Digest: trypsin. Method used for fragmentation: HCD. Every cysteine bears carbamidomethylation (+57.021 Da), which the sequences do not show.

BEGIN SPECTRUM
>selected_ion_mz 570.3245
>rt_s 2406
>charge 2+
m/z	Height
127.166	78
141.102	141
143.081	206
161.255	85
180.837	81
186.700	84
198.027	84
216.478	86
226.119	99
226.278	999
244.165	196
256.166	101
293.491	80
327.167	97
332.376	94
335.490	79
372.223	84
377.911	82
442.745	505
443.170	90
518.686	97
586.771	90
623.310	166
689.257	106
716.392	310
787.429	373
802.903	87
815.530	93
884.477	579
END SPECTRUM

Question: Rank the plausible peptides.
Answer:
1) AALPAGTVSGAPK: 99%

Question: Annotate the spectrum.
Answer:
143.081 b2
226.119 int(PAG)
244.165 y2
256.166 b3
327.167 int(PAGT)
372.223 y4
442.745 y10^2+
716.392 y8
787.429 y9
884.477 y10

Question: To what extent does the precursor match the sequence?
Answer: -0.2 ppm, based on a calculated m/z of 570.3246.

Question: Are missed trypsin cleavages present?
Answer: Missed cleavages: none.

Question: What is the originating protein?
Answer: anthranilate synthase (CHLRE_06g306601v5, A0A2K3DRC8, Chlamydomonas reinhardtii), residues 497 to 509.

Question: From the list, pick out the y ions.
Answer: y2, y4, y8, y9 and y10.